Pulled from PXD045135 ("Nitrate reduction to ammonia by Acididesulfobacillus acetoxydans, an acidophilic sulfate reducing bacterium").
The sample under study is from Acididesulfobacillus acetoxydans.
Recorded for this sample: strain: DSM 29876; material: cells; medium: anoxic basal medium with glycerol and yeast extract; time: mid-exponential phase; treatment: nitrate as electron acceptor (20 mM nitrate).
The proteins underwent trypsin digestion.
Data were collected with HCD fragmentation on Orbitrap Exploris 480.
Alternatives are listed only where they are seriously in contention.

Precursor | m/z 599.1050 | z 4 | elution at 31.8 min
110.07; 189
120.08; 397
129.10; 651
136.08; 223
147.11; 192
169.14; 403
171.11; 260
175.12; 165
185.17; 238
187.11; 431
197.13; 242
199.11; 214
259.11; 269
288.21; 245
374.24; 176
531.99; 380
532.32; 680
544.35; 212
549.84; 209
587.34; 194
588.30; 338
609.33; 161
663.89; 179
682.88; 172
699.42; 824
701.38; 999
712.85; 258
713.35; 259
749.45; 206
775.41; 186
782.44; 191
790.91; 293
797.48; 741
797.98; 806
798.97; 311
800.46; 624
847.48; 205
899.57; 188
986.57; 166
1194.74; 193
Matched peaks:
m/z 147.11: y1 +K
m/z 374.24: y3 +VQ
m/z 544.35: y5 +GI
m/z 899.57: y8 +KVQ
m/z 549.84: y10^2+ +AQ
m/z 663.89: y12^2+ +EV
m/z 699.42: y13^2+ +A
m/z 797.48: y15^2+ +PV
m/z 531.99: y15^3+
m/z 588.30: b6
m/z 701.38: b7 +L
m/z 800.46: b8 +V
m/z 129.10: y1-18
m/z 782.44: b8-18
m/z 532.32: y15^3+ iso1
m/z 797.98: y15^2+ iso1
Best candidate: KTGATELVPVAEVAQKVQGIVQK 0.90
Monoisotopic mass: 2392.3690 Da | Precursor error: +9.2 ppm | Matched intensity: 56% | Bond coverage: 10 of 22 | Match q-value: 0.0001 | Neutral mass: 2392.391 Da | Residues the ladder does not order: K1-E6, P9-V10, E12-V13, A14-Q15, K16-Q18, G19-I20, V21-Q22